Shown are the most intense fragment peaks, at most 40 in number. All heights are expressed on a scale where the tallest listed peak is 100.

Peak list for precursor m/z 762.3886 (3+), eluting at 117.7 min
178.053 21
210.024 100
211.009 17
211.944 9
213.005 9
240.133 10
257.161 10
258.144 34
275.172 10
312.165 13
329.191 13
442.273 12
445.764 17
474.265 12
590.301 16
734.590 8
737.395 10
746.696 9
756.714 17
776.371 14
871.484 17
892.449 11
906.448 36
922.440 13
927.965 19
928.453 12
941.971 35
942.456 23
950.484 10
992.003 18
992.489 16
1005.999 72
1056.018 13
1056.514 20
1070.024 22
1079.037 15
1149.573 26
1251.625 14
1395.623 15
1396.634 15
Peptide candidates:
#1 ATRIPFQGYDMDRFLAQQK: very strong
Modified residues: none
Share of listed intensity explained: 53%
Bonds covered: 11 of 18
Order taken from the database: A1-R3, P5-G8, M11-D12, F14-L15
Matched peaks: {"257.161": "y2-H2O", "258.144": "y2-NH3", "275.172": "y2", "312.165": "b3-NH3", "329.191": "b3", "442.273": "b4", "445.764": "y7++", "474.265": "y4", "756.714": "p-NH3+++", "776.371": "b13++", "871.484": "b8", "906.448": "b15++", "922.440": "y15++", "941.971": "b16++", "1005.999": "b17++", "1070.024": "b18++", "1149.573": "b10", "1251.625": "y10", "1395.623": "b12", "1396.634": "b12 isotope"}

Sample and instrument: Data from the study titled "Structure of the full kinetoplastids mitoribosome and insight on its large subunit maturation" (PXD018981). Species listed for the study: Leishmania tarentolae and Trypanosoma cruzi cruzi. Peptides were produced with trypsin as the protease. Spectrometer: Q Exactive.